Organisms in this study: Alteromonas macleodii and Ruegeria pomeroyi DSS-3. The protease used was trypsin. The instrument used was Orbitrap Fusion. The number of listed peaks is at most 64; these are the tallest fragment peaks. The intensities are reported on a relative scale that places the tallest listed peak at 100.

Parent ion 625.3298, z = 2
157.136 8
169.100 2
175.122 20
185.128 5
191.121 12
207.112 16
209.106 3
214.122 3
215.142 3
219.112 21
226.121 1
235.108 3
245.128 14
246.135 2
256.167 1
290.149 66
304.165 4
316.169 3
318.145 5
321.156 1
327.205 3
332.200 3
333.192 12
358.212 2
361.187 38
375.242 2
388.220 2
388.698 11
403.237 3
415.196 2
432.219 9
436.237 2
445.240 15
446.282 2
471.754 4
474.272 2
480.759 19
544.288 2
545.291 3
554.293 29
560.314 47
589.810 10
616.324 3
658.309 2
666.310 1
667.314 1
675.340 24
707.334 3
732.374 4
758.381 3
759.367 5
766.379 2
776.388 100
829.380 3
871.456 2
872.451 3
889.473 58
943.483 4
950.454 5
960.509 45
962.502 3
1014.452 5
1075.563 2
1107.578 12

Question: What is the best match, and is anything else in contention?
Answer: AAFAITDKQER
Confidence in the match: 99%
Other possibilities: none close

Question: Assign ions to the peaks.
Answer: y1 175.122, AI internal 185.128, AF internal 219.112, b3 290.149, a4 333.192, b4 361.187, y6^2 388.698, AFAI internal 403.237, y3-NH3 415.196, y3 432.219, y7-H2O^2 436.237, y7^2 445.240, y8-H2O^2 471.754, b5 474.272, y8^2 480.759, y9-H2O^2 545.291, y9^2 554.293, y4 560.314, y10^2 589.810, parent-H2O^2 616.324, y5-NH3 658.309, y5 675.340, y6-H2O 758.381, y6-NH3 759.367, y6 776.388, y7-H2O 871.456, y7-NH3 872.451, y7 889.473, y8-NH3 943.483, y8 960.509, y9 1107.578

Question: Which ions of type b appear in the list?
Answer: b3, b4 and b5.